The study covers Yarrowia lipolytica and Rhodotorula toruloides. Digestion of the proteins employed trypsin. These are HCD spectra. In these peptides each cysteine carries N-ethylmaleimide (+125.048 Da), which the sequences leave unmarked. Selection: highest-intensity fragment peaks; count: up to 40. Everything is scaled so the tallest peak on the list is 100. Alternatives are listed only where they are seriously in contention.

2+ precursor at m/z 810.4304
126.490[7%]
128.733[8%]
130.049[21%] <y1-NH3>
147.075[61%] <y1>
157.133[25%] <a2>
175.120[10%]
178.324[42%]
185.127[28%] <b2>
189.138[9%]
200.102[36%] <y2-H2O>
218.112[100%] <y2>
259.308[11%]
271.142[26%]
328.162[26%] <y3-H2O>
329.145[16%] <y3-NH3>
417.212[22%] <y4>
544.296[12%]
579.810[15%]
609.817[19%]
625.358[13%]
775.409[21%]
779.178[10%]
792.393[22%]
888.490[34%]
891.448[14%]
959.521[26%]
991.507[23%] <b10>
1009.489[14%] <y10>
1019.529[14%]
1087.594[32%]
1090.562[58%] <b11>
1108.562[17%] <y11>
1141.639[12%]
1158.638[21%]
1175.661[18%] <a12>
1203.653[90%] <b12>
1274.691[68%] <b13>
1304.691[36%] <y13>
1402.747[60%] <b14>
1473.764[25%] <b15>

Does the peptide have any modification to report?
Modifications to report: none.

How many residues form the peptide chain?
It contains 16 residues.

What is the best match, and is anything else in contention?
AIMPVVAGHDVIAQAQ (99%)

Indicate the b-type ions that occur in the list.
b2, b10, b11, b12, b13, b14 and b15.

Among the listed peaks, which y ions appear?
y1, y2, y4, y10, y11 and y13.

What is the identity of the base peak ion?
The signal at m/z 218.112 corresponds to y2, namely the last 2 residues (AQ), charge 1+.